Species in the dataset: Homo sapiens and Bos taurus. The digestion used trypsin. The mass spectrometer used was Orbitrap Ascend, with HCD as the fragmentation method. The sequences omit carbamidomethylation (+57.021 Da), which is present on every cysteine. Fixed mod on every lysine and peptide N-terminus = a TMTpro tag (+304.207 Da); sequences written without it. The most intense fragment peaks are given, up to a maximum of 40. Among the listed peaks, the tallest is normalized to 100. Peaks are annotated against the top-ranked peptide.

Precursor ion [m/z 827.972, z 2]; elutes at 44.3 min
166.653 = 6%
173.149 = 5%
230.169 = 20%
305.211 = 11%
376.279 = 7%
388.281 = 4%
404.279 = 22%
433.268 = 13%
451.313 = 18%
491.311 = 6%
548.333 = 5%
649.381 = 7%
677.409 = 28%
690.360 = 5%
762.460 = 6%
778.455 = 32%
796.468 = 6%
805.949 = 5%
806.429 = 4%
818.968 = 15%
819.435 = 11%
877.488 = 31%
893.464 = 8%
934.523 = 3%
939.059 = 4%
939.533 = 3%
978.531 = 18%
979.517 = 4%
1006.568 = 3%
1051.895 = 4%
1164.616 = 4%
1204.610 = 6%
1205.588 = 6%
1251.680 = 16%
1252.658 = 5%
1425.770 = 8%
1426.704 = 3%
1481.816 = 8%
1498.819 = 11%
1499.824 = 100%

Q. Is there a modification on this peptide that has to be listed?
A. Negative.

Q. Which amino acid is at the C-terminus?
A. Lysine (K).

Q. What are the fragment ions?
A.
| m/z | ion |
|---|---|
| 451.31 | y1 +K |
| 677.41 | y3 +PE |
| 778.46 | y4 +T |
| 1006.57 | y6 +LD |
| 1251.68 | y9 +SGT |
| 404.28 | b1 +V |
| 491.31 | b2 +S |
| 548.33 | b3 +G |
| 649.38 | b4 +T |
| 762.46 | b5 +L |
| 877.49 | b6 +D |
| 978.53 | b7 +T |
| 1204.61 | b9 +PE |
| 376.28 | a1 |
| 818.97 | p-H2O++ |
| 305.21 | whole tag |

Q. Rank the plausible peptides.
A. VSGTLDTPEK
Confidence: confident
Runners-up: none in contention

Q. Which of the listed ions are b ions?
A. b1, b2, b3, b4, b5, b6, b7 and b9.

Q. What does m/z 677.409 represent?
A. m/z 677.409, ion y3, the last 3 residues (PEK), charge 1+.

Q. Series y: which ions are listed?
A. y1, y3, y4, y6 and y9.

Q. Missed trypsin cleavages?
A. Missed sites: 0.